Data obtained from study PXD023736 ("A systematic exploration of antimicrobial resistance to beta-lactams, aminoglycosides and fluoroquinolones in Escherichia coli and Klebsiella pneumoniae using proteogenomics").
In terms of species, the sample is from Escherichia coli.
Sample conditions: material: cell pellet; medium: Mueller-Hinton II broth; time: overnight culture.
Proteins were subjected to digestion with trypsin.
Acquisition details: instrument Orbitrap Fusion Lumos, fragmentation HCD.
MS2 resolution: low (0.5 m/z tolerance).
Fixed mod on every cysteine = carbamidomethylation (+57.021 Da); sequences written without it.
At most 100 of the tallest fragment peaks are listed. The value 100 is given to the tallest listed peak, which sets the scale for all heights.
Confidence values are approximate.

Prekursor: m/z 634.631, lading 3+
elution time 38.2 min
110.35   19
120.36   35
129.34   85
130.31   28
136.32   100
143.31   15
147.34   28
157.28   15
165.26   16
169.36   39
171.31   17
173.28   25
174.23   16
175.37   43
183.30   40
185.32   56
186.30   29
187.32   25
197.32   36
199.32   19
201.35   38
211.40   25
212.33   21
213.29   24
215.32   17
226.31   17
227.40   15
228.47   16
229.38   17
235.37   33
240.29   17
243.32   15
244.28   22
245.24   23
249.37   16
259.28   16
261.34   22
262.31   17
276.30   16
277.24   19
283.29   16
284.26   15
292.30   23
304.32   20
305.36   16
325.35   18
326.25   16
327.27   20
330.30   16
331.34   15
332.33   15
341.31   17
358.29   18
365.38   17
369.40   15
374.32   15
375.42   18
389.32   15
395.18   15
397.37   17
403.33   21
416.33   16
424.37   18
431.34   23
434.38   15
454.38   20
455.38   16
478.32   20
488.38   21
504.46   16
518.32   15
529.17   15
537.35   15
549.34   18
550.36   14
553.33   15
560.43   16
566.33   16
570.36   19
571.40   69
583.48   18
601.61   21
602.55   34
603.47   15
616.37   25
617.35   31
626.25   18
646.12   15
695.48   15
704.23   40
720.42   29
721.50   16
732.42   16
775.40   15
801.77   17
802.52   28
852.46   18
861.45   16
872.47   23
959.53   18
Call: QYYQQVDEQGNALW(kyn)R (90%)
Formula: C83H120N24O28
Theoretical neutral mass: 1900.8704 Da
Bond coverage: 5 of 14
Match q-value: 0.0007
Precursor neutral mass: 1900.871 Da
Residues whose order the peaks leave open: Q1-Q9, G10-N11
What each peak is:
m/z 136.32: Imm-Y
m/z 175.37: y1
m/z 183.30: y2++
m/z 365.38: y2
m/z 478.32: y3
m/z 549.34: y4
m/z 720.42: y6
m/z 721.50: y6 isotope